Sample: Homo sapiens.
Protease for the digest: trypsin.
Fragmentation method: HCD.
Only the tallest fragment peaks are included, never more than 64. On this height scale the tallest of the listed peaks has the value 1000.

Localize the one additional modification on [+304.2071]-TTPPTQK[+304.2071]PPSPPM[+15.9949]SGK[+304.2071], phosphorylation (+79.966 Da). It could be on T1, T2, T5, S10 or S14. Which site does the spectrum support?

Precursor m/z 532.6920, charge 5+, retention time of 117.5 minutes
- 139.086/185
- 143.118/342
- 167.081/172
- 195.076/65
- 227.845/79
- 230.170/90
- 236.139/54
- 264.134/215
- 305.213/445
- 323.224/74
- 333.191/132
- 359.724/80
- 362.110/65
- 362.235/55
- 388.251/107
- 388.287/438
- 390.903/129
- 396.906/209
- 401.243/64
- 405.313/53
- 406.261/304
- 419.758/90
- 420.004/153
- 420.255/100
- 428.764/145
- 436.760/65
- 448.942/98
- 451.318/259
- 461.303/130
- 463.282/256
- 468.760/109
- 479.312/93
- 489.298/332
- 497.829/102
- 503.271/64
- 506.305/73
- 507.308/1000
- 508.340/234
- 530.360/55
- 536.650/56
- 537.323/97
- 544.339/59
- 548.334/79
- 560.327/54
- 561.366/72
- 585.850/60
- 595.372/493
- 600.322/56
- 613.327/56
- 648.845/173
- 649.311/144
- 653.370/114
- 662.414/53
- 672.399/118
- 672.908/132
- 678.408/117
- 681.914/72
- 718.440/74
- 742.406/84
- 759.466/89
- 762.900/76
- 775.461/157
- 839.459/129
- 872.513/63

site: S10 | peptide: [+304.2071]-TTPPTQK[+304.2071]PPS[+79.9663]PPM[+15.9949]SGK[+304.2071]. Localization to S10 is in line with y6²⁺ at 468.760, y3 at 595.372 and y5 at 839.459; localization to S14 is not. ion(s): y9²⁺ at 649.311 and b7²⁺ at 681.914 | fits: S10 | does not fit: T5. S10 fits b2 at 507.308, y9²⁺ at 649.311 and b7²⁺ at 681.914; the alternative, T2, fails to.

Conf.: 99%
Annotated peaks:
- 305.213: cleaved tag
- 362.110: internal PPS[+79.9663]
- 406.261: b1
- 436.760: y6-CH4SO²⁺
- 451.318: y1
- 468.760: y6²⁺
- 479.312: a2
- 489.298: b2-H2O
- 503.271: y7-H3PO4²⁺
- 507.308: b2
- 508.340: y2
- 595.372: y3
- 600.322: y9-H3PO4²⁺
- 649.311: y9²⁺
- 662.414: internal TQK[+304.2071]
- 672.908: b7-H2O²⁺
- 678.408: y4-CH4SO
- 681.914: b7²⁺
- 742.406: y4
- 759.466: internal PTQK[+304.2071]
- 775.461: y5-CH4SO
- 839.459: y5
- 872.513: y6-CH4SO